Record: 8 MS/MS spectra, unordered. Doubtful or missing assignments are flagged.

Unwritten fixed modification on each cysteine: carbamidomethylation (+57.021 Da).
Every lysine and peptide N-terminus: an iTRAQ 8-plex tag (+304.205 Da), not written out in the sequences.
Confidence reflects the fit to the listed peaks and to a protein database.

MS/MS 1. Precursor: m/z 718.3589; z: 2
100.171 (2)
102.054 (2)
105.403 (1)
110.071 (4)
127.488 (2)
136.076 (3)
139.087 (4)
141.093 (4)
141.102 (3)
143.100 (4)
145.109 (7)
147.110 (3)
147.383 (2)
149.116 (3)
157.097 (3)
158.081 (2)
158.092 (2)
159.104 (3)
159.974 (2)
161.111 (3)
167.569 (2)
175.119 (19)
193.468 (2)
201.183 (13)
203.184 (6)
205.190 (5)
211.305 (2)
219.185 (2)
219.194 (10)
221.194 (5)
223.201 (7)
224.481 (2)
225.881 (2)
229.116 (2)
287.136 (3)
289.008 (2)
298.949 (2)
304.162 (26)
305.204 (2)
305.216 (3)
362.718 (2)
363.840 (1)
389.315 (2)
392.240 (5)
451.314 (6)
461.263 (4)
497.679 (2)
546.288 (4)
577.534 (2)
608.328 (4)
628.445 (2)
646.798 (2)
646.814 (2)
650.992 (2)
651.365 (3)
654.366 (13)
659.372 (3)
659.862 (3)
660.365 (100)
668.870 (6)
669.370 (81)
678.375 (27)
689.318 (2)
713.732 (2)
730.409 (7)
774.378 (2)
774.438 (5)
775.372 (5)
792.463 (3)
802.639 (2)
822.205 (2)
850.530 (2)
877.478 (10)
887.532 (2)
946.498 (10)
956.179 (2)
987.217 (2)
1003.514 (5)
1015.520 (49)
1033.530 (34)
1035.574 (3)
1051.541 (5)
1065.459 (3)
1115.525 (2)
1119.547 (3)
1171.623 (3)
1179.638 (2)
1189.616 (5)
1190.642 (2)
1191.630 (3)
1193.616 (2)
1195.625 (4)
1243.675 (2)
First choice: SS(+79.97)FALLEER
Match probability: 0.95
Assignments: 175.119 is y1, 304.162 is y2, 546.288 is y4, 659.372 is y5, 730.409 is y6, 877.478 is y7, 1003.514 is b6, 158.092 is y1-NH3, 287.136 is y2-NH3, 946.498 is y8-H3PO4, 461.263 is b2-H3PO4, 608.328 is b3-H3PO4, 669.370 is prec-H3PO4²⁺, 102.054 is imm(E), 305.216 is intact tag

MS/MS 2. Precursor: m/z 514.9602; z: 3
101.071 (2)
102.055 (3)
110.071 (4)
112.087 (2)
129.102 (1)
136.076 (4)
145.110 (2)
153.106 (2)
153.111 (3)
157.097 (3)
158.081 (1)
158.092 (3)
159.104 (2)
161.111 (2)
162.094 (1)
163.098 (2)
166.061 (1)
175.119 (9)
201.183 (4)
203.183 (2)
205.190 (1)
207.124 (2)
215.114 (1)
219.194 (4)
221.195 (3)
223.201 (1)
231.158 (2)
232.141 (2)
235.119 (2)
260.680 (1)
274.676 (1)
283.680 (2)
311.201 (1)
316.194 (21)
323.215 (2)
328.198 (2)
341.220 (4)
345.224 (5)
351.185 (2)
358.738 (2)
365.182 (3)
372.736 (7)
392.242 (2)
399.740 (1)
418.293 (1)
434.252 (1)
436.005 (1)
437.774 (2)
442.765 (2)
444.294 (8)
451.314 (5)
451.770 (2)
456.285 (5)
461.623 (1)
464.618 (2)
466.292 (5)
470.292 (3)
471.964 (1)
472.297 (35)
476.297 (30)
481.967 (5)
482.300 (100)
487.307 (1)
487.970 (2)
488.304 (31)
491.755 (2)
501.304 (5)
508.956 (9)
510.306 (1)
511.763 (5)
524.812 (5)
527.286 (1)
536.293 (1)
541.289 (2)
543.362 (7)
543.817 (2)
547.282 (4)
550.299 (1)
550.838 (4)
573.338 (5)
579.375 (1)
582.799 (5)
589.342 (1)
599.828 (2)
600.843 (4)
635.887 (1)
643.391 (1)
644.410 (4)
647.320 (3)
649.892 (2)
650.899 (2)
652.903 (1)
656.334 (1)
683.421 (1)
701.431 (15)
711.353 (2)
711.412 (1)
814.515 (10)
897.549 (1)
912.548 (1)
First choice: RST(+79.97)IGTVVLGR
Match probability: 0.75
Alternatives: RS(+79.97)TIGTVVLGR (0.25)
Assignments (top candidate): 175.119 is y1, 232.141 is y2, 345.224 is y3, 444.294 is y4, 543.362 is y5, 644.410 is y6, 701.431 is y7, 814.515 is y8, 231.158 is b1²⁺, 274.676 is b2²⁺, 365.182 is b3²⁺, 550.299 is b7²⁺, 599.828 is b8²⁺, 158.092 is y1-NH3, 215.114 is y2-NH3, 328.198 is y3-NH3, 683.421 is y7-H2O, 897.549 is y9-H3PO4, 711.353 is b3-H2O, 316.194 is b3-H3PO4²⁺, 372.736 is b4-H3PO4²⁺, 451.770 is b6-H3PO4²⁺, 491.755 is b6-H2O²⁺, 501.304 is b7-H3PO4²⁺, 541.289 is b7-H2O²⁺, 550.838 is b8-H3PO4²⁺, 635.887 is b10-H3PO4²⁺, 482.300 is prec-H3PO4³⁺, 508.956 is prec-H2O³⁺, 112.087 is imm(R-NH3)

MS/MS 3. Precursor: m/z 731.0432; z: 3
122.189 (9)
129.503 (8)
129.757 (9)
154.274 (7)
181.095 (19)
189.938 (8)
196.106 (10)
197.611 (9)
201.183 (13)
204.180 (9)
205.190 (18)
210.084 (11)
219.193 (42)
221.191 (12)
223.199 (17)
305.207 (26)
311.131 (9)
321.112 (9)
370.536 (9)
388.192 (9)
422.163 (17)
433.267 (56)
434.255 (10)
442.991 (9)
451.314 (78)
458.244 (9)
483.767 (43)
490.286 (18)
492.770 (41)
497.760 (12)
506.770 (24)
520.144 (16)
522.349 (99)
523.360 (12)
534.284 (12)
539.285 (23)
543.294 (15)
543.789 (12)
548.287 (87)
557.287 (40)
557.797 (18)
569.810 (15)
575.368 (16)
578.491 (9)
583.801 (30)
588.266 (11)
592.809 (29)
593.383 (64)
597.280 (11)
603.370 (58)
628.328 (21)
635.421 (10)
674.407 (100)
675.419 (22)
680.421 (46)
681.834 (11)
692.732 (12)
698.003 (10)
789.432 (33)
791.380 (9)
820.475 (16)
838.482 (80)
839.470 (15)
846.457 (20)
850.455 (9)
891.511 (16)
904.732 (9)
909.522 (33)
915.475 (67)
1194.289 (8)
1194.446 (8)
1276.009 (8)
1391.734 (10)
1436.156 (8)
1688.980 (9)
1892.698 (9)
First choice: unidentified

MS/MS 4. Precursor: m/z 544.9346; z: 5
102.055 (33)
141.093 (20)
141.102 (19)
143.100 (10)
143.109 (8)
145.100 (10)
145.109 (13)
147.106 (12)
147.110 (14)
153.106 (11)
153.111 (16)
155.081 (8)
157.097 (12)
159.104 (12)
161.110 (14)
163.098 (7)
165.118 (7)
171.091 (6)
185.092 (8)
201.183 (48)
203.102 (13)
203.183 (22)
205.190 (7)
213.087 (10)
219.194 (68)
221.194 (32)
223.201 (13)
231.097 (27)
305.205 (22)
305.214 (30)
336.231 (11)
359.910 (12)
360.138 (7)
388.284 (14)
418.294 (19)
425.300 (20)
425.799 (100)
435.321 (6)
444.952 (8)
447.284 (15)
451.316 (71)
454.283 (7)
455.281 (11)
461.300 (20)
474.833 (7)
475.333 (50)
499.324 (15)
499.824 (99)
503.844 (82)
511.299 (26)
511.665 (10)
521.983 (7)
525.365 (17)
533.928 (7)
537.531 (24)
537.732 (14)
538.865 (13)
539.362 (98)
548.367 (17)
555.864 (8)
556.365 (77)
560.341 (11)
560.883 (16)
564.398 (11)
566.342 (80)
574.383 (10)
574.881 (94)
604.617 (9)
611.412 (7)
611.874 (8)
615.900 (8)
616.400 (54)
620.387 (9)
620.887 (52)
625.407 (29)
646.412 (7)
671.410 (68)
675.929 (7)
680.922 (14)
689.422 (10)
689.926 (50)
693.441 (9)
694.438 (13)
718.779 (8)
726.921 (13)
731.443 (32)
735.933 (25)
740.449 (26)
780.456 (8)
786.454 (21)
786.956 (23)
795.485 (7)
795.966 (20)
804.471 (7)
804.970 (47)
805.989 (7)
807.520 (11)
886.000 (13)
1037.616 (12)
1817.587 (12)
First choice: IKVGAATETELKDK with an M+1 precursor
Match probability: 0.99
Assignments: 451.316 is y1, 566.342 is y2, 499.824 is y3²⁺, 556.365 is y4²⁺, 620.887 is y5²⁺, 671.410 is y6²⁺, 735.933 is y7²⁺, 786.454 is y8²⁺, 886.000 is y11²⁺, 418.294 is b1, 425.799 is b2²⁺, 475.333 is b3²⁺, 503.844 is b4²⁺, 539.362 is b5²⁺, 574.881 is b6²⁺, 625.407 is b7²⁺, 689.926 is b8²⁺, 740.449 is b9²⁺, 804.970 is b10²⁺, 718.779 is b12³⁺, 726.921 is y7-H2O²⁺, 616.400 is b7-H2O²⁺, 680.922 is b8-H2O²⁺, 731.443 is b9-H2O²⁺, 795.966 is b10-H2O²⁺, 157.097 is int(VG), 203.102 is int(TE-CO), 213.087 is int(TE-H2O), 231.097 is int(TE), 360.138 is int(ETE), 102.055 is imm(E), 305.214 is intact tag, 786.956 is y8²⁺ M+1

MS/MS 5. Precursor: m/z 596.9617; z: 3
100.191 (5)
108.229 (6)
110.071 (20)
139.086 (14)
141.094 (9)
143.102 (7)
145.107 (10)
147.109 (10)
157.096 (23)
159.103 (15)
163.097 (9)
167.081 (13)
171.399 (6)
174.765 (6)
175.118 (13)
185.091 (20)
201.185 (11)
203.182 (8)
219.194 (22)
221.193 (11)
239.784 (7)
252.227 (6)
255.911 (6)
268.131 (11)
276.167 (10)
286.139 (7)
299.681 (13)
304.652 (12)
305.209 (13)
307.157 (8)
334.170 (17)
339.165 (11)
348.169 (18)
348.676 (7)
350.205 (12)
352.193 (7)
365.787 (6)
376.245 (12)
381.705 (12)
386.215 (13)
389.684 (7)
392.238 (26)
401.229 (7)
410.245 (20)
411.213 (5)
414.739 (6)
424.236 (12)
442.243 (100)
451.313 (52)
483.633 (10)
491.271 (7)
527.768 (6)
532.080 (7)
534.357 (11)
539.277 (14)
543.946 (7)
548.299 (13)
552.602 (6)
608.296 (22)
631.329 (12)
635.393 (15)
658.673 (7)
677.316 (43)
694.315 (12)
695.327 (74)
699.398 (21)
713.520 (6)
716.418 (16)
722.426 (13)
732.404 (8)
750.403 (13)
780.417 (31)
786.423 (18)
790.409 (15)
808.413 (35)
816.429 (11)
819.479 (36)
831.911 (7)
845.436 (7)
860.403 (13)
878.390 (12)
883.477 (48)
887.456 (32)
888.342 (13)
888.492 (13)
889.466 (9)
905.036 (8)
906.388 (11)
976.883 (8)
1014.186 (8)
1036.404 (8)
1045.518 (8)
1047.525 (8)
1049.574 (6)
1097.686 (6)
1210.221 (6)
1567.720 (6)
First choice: SM(+15.99)S(+79.97)SIPSTM(+15.99)K
Match probability: 0.95
Assignments: 451.313 is y1, 299.681 is y2²⁺, 699.398 is y3, 350.205 is y3²⁺, 786.423 is y4, 883.477 is y5, 442.243 is y5²⁺, 392.238 is b1, 539.277 is b2, 906.388 is b5, 534.357 is y2-CH4SO, 635.393 is y3-CH4SO, 722.426 is y4-CH4SO, 819.479 is y5-CH4SO, 410.245 is y5-CH4SO²⁺, 608.296 is b3-H3PO4, 695.327 is b4-H3PO4, 808.413 is b5-H3PO4, 878.390 is a5, 268.131 is int(PST-H2O), 286.139 is int(PST), 305.209 is intact tag

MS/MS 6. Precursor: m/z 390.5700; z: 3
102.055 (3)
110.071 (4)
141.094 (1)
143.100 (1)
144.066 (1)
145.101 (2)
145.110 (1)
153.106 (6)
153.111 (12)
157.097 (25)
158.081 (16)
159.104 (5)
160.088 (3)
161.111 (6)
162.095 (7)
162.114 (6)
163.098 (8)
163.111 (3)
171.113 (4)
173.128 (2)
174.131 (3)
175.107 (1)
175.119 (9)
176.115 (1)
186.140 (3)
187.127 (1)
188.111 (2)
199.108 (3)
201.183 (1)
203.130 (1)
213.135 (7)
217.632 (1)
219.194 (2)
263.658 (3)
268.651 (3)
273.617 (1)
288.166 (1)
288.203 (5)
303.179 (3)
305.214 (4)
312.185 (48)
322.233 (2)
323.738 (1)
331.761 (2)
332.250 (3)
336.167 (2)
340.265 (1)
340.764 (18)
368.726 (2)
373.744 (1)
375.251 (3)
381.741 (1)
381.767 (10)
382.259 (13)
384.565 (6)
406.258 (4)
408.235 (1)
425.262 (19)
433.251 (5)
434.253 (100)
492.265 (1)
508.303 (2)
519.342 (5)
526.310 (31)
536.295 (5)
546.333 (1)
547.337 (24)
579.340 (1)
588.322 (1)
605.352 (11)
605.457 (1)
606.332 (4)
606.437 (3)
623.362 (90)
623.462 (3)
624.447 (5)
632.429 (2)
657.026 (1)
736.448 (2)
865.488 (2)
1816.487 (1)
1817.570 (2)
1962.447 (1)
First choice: EIPTHLR
Match probability: 0.99
Assignments: 175.119 is y1, 288.203 is y2, 425.262 is y3, 213.135 is y3²⁺, 526.310 is y4, 263.658 is y4²⁺, 623.362 is y5, 312.185 is y5²⁺, 736.448 is y6, 368.726 is y6²⁺, 434.253 is b1, 547.337 is b2, 408.235 is y3-NH3, 508.303 is y4-H2O, 605.352 is y5-H2O, 606.332 is y5-NH3, 303.179 is y5-H2O²⁺, 406.258 is a1, 519.342 is a2, 384.565 is prec-H2O³⁺, 171.113 is int(PT-CO), 199.108 is int(PT), 336.167 is int(PTH), 102.055 is imm(E), 110.071 is imm(H), 305.214 is intact tag

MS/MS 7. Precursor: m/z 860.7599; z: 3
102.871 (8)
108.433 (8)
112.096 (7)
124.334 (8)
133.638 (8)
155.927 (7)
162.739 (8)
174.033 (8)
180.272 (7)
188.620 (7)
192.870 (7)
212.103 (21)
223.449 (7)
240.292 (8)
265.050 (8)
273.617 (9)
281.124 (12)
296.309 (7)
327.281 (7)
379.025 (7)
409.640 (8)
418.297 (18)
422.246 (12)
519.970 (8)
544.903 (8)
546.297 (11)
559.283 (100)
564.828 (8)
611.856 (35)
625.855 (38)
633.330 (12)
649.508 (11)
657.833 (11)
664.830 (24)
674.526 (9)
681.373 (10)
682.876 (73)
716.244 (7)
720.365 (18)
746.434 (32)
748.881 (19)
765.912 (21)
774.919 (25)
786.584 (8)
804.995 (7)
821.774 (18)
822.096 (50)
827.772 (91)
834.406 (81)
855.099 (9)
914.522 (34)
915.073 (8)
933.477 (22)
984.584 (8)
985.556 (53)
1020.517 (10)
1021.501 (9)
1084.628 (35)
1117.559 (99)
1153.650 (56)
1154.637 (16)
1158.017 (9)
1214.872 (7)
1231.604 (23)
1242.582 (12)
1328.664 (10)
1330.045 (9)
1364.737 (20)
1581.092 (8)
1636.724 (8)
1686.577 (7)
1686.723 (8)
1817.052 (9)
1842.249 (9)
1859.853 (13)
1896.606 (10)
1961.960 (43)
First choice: LVNDPAAVS(+79.97)PNPSVNSSGTAAAR with an M+1 precursor
Match probability: 0.99
Assignments: 546.297 is y6, 633.330 is y7, 720.365 is y8, 834.406 is y9, 933.477 is y10, 1020.517 is y11, 1117.559 is y12, 559.283 is y12²⁺, 1231.604 is y13, 1328.664 is y14, 664.830 is y14²⁺, 418.297 is b1, 746.434 is b4, 914.522 is b6, 985.556 is b7, 1084.628 is b8, 748.881 is y16-H3PO4²⁺, 1153.650 is b9-H3PO4, 1364.737 is b11-H3PO4, 827.772 is prec-H3PO4³⁺, 212.103 is int(PN), 1154.637 is b9-H3PO4 M+1

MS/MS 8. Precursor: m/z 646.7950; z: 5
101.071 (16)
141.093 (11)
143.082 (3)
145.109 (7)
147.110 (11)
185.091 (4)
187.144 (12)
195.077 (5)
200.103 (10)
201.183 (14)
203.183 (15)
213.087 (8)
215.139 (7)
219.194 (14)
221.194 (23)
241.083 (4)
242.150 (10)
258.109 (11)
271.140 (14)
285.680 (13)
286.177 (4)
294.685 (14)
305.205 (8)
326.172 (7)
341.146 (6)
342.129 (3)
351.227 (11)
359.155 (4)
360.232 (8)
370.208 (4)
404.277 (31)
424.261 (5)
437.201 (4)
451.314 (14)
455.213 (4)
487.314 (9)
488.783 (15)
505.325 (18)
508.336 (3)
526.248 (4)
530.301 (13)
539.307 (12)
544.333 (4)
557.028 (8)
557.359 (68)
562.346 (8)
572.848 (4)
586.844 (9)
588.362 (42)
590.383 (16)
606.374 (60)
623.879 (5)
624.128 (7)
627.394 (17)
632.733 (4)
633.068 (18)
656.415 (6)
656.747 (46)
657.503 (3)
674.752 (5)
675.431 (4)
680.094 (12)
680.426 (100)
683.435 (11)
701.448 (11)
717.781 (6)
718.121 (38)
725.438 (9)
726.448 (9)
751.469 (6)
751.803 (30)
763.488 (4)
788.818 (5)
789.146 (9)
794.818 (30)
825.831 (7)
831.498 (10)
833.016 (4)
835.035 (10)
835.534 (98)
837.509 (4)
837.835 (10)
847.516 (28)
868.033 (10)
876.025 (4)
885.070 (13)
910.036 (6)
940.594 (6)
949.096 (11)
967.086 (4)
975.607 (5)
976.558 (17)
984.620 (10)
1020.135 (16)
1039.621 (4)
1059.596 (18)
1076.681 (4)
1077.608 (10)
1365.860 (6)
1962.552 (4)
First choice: VTTLQETLAAQVPEKQKK with an M+1 precursor
Match probability: 0.99
Assignments: 451.314 is y1, 835.534 is y6²⁺, 557.359 is y6³⁺, 885.070 is y7²⁺, 590.383 is y7³⁺, 949.096 is y8²⁺, 633.068 is y8³⁺, 984.620 is y9²⁺, 656.747 is y9³⁺, 1020.135 is y10²⁺, 680.426 is y10³⁺, 1076.681 is y11²⁺, 718.121 is y11³⁺, 751.803 is y12³⁺, 794.818 is y13³⁺, 837.509 is y14³⁺, 404.277 is b1, 505.325 is b2, 606.374 is b3, 847.516 is b5, 976.558 is b6, 1077.608 is b7, 940.594 is y8-NH3²⁺, 975.607 is y9-H2O²⁺, 487.314 is b2-H2O, 588.362 is b3-H2O, 701.448 is b4-H2O, 1059.596 is b7-H2O, 143.082 is int(AA), 187.144 is int(TL-CO), 200.103 is int(AQ), 215.139 is int(TL), 242.150 is int(LQ), 258.109 is int(QE), 271.140 is int(AAQ), 286.177 is int(TLA), 326.172 is int(VPE), 341.146 is int(QET-H2O), 359.155 is int(QET), 370.208 is int(AAQV), 544.333 is int(EK-H2O), 562.346 is int(EK), 101.071 is imm(Q), 837.835 is y14³⁺ M+1

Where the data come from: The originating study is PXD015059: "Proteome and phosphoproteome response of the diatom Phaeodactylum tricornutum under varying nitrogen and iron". Sample origin: Phaeodactylum tricornutum. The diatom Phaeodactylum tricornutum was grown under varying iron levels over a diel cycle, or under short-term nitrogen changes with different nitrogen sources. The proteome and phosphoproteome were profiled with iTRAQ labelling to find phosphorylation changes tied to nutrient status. Trypsin digestion, iTRAQ 8-plex labelling, fractionation, IMAC phosphopeptide enrichment for phospho runs, LC-MS/MS on LTQ Orbitrap Velos or Velos Pro. The mass spectrometer was LTQ Orbitrap Velos.